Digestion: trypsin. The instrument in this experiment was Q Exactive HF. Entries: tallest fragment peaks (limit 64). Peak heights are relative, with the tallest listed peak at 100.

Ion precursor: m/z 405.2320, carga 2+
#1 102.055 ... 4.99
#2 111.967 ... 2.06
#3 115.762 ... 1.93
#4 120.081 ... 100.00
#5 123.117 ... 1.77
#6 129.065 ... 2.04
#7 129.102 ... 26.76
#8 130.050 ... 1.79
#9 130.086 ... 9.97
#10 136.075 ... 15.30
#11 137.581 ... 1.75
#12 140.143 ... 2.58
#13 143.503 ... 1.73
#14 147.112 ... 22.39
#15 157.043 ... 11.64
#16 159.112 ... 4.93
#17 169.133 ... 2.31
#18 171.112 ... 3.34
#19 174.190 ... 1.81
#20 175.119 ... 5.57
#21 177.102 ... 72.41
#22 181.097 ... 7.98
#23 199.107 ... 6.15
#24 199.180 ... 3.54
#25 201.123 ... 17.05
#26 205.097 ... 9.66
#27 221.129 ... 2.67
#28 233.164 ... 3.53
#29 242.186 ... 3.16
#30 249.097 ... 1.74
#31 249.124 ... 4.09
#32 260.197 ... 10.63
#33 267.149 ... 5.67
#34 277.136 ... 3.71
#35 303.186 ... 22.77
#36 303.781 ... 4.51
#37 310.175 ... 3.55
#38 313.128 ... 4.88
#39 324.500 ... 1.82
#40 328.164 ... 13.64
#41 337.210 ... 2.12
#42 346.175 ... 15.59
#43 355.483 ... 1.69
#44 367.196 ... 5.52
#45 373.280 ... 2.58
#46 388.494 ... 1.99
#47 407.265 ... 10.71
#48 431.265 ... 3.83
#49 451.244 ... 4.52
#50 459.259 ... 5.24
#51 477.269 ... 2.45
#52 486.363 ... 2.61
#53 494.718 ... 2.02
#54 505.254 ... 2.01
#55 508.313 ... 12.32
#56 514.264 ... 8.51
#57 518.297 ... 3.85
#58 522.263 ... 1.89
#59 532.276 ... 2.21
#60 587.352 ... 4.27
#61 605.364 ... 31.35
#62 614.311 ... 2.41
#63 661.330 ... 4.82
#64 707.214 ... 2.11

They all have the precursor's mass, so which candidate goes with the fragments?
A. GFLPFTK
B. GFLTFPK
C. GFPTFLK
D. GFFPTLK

The answer is C. Tally of matched b and y ions: 4 for A, 4 for B, 7 for C and 5 for D.

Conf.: 0.99
Fragment ions:
- 147.112: y1
- 260.197: y2
- 407.265: y3
- 508.313: y4
- 605.364: y5
- 303.186: y5 2+
- 205.097: b2
- 129.102: y1-H2O
- 130.086: y1-NH3
- 242.186: y2-H2O
- 587.352: y5-H2O
- 177.102: a2
- 171.112: PT-CO internal
- 181.097: PT-H2O internal
- 199.107: PT internal
- 221.129: TF-CO internal
- 249.124: TF internal
- 328.164: FPT-H2O internal
- 346.175: FPT internal
- 459.259: PTFL internal
- 120.081: imm. F